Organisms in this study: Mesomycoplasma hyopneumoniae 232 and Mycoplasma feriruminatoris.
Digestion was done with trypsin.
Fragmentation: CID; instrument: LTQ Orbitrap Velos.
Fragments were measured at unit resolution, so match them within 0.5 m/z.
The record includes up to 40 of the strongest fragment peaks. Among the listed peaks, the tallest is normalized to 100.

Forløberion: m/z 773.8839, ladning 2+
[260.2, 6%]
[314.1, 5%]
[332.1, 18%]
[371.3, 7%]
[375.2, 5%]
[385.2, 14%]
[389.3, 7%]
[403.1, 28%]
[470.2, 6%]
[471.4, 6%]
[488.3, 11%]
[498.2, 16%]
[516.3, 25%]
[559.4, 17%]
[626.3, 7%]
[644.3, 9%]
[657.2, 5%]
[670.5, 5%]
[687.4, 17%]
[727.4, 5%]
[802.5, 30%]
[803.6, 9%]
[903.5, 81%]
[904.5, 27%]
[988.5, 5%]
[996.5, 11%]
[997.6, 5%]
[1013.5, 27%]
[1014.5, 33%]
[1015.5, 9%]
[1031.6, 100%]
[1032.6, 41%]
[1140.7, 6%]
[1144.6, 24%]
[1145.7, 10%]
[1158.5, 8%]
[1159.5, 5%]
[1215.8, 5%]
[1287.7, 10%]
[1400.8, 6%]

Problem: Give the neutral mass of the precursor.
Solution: A neutral mass of 1545.753 Da follows from (m/z − 1.00728) × 2.

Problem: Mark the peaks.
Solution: 260.2 (y2 +LK) | 389.3 (y3 +E) | 559.4 (y5 +GL) | 687.4 (y6 +Q) | 802.5 (y7 +D) | 903.5 (y8 +T) | 1031.6 (y9 +Q) | 1144.6 (y10 +I) | 1215.8 (y11 +A) | 332.1 (b3 +SED) | 403.1 (b4 +A) | 516.3 (b5 +I) | 644.3 (b6 +Q) | 988.5 (b9 +TDQ) | 1158.5 (b11 +GL) | 1287.7 (b12 +E) | 1400.8 (b13 +L) | 371.3 (y3-18) | 670.5 (y6-17) | 1013.5 (y9-18) | 1014.5 (y9-17) | 314.1 (b3-18) | 385.2 (b4-18) | 498.2 (b5-18) | 626.3 (b6-18) | 727.4 (b7-18) | 375.2 (a4) | 488.3 (a5) | 803.6 (y7+i) | 904.5 (y8+i) | 1015.5 (y9-17+i) | 1032.6 (y9+i) | 1145.7 (y10+i) | 1159.5 (b11+i)

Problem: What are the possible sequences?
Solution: SEDAIQTDQGLELK (high, 99%)

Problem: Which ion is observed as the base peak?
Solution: At m/z 1031.6 the ion is y9, which denotes the last 9 residues (QTDQGLELK), charge 1+.